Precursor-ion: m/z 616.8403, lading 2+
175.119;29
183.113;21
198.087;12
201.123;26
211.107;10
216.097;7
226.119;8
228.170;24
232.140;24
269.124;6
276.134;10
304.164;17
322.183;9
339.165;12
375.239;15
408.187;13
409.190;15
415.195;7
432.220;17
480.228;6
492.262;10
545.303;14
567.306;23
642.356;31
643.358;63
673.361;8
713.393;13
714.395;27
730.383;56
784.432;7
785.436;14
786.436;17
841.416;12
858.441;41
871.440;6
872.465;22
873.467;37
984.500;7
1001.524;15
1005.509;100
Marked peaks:
175.119 → y1
228.170 → b2
232.140 → y2
276.134 → int(FQ)
375.239 → b3
415.195 → y4-NH3
432.220 → y4
545.303 → y5
567.306 → y10++
673.361 → y6
730.383 → y7
784.432 → b7-NH3
841.416 → y8-NH3
858.441 → y8
1005.509 → y9
Putative peptide: VKFQGQIAEGR
Estimated confidence: 99%
Not ruled out: none
Mods: none
Formula: C54H89N17O16
Error: -1.0 ppm
Explained intensity: 48%
Protein: Peptidyl-tRNA hydrolase (pth, Q5LV91)
Taxon: Ruegeria pomeroyi
Observed mass: 1231.666 Da
Order not shown by the fragments: A8-E9

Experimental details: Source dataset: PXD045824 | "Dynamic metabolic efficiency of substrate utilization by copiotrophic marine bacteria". The study covers Alteromonas macleodii and Ruegeria pomeroyi DSS-3. Experimental condition: strain: DSS-3; material: cells; medium: acetate. Enzyme: trypsin. The mass spectrometer used for acquisition was Orbitrap Fusion.